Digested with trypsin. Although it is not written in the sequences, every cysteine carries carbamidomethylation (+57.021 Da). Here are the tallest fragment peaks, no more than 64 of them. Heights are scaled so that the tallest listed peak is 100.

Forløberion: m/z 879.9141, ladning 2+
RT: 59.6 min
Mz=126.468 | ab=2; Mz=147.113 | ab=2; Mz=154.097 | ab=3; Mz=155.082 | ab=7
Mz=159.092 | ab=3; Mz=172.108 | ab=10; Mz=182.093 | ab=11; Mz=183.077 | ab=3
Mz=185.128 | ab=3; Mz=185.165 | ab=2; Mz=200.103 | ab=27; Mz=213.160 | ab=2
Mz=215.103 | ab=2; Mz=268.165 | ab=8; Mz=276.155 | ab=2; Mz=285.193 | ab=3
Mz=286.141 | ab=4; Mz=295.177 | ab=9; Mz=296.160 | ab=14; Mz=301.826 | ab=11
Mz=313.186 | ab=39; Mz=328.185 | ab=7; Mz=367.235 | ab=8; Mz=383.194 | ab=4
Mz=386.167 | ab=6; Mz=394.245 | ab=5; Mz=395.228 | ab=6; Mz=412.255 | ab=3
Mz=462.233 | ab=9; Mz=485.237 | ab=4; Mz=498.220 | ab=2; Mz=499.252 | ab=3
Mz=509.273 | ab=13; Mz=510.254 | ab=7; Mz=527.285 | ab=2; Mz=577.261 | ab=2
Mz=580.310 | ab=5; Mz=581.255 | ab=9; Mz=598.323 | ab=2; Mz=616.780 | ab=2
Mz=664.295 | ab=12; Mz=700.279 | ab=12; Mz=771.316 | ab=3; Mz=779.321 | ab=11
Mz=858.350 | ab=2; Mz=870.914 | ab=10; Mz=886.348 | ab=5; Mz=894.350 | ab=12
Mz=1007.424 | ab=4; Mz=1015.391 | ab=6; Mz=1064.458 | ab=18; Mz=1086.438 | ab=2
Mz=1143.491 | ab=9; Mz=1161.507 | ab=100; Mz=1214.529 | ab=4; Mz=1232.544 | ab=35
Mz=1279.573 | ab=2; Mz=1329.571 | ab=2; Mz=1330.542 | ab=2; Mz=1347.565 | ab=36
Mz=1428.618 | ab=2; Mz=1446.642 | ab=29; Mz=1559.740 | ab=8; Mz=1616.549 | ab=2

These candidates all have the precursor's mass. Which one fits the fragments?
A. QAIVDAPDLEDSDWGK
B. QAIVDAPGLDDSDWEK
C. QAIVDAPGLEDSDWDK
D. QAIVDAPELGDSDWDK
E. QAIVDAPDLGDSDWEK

QAIVDAPGLDDSDWEK (B).

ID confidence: near certain
Explained peaks: y1+ +K at 147.113; y2+ +E at 276.155; y3+ +W at 462.233; y4+ +D at 577.261; y5+ +S at 664.295; y6+ +D at 779.321; y7+ +D at 894.350; y8+ +L at 1007.424; y9+ +G at 1064.458; y10+ +P at 1161.507; y10++ at 581.255; y11+ +A at 1232.544; y11++ at 616.780; y12+ +D at 1347.565; y13+ +V at 1446.642; y14+ +I at 1559.740; b2+ +QA at 200.103; b3+ +I at 313.186; b4+ +V at 412.255; b5+ +D at 527.285; b6+ +A at 598.323; y10-H2O+ at 1143.491; y11-H2O+ at 1214.529; y12-H2O+ at 1329.571; y12-NH3+ at 1330.542; y13-H2O+ at 1428.618; b2-H2O+ at 182.093; b2-NH3+ at 183.077; b3-H2O+ at 295.177; b3-NH3+ at 296.160; b4-H2O+ at 394.245; b4-NH3+ at 395.228; b5-H2O+ at 509.273; b5-NH3+ at 510.254; b6-H2O+ at 580.310; b13-H2O+ at 1279.573; a2+ at 172.108; a3+ at 285.193; parent-H2O++ at 870.914; internal PG at 155.082; internal AI at 185.128; internal IV-CO at 185.165; internal IV at 213.160; internal VD at 215.103; internal PGL at 268.165; internal VDA at 286.141; internal IVD at 328.185; internal VDAP at 383.194; internal PGLDD at 498.220; imm W at 159.092